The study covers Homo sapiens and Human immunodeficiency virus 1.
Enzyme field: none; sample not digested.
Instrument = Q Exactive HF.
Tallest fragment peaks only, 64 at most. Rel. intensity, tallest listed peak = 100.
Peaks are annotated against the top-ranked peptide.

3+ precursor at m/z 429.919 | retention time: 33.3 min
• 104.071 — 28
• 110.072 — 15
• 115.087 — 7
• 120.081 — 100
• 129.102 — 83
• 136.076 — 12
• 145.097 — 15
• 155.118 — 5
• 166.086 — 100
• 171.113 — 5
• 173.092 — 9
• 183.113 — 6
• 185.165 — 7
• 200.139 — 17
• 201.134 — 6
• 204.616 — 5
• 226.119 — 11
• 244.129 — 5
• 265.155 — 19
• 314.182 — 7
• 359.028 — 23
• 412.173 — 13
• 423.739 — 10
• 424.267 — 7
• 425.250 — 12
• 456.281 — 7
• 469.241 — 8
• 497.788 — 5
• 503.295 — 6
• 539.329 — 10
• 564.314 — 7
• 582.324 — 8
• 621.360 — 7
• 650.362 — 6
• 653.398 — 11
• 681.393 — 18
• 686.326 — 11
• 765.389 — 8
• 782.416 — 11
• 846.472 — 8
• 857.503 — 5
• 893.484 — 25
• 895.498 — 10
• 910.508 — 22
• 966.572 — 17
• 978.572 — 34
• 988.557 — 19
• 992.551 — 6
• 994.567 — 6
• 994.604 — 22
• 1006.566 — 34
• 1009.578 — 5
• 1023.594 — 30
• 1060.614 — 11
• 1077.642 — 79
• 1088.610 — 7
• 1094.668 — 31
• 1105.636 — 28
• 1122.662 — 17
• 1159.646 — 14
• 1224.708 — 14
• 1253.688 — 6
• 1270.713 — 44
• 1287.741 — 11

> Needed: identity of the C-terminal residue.
Phenylalanine (F).

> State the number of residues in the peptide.
11 residues.

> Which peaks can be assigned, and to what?
y1: 166.086
y2: 265.155
y5: 621.360
y7: 846.472
y7 2+: 423.739
y9: 1088.610
y10: 1159.646
b2: 200.139
b5: 539.329
b7: 782.416
b8: 910.508
b9: 1023.594
b10: 1122.662
b2-NH3: 183.113
b4-H2O: 424.267
b4-NH3: 425.250
b6-NH3: 650.362
b7-NH3: 765.389
b8-NH3: 893.484
b9-NH3: 1006.566
b9-H2O 2+: 503.295
b10-NH3: 1105.636
a10: 1094.668
prec: 1287.741
PQ internal: 226.119
DK internal: 244.129
AKN internal: 314.182
DKIV internal: 456.281
PQDK internal: 469.241
PQDKI internal: 582.324
PQDKIV internal: 681.393
imm F: 120.081

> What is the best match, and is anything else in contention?
KAKNPQDKIVF [almost certain, 99%]

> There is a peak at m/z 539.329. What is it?
m/z 539.329 is due to b5, that is, the first 5 residues (KAKNP), charge 1+.

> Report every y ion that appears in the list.
y1, y2, y5, y7, y9 and y10.